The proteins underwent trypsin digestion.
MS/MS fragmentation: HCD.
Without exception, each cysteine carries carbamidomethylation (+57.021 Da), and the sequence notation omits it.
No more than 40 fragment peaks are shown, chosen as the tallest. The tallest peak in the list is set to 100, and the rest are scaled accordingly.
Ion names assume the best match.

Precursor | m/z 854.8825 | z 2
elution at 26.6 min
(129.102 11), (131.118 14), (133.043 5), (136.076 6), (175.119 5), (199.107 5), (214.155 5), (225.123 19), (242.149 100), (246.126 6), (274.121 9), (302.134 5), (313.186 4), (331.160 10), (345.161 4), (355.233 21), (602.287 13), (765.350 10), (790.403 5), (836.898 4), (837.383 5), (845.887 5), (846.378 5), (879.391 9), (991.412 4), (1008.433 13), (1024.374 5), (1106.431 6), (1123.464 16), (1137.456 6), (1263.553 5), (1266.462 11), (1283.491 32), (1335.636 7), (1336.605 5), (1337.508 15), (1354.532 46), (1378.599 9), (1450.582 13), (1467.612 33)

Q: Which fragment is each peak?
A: 133.043 (imm C(cam)); 136.076 (imm Y); 199.107 (internal PT); 214.155 (a2); 225.123 (b2-NH3); 242.149 (b2); 313.186 (internal QIA); 331.160 (y3); 345.161 (internal IAC); 355.233 (b3); 602.287 (y5); 765.350 (y6); 879.391 (y7); 991.412 (y8-NH3); 1008.433 (y8); 1106.431 (y9-NH3); 1123.464 (y9); 1266.462 (y10-NH3); 1283.491 (y10); 1337.508 (y11-NH3); 1354.532 (y11); 1378.599 (b11); 1450.582 (y12-NH3); 1467.612 (y12)

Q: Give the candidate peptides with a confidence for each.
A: LQIACDENYRDPTN [99%]

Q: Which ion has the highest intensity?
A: Ion b2 is the peak at m/z 242.149: the first 2 residues (LQ), charge 1+.

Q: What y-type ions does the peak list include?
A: y3, y5, y6, y7, y8, y9, y10, y11 and y12.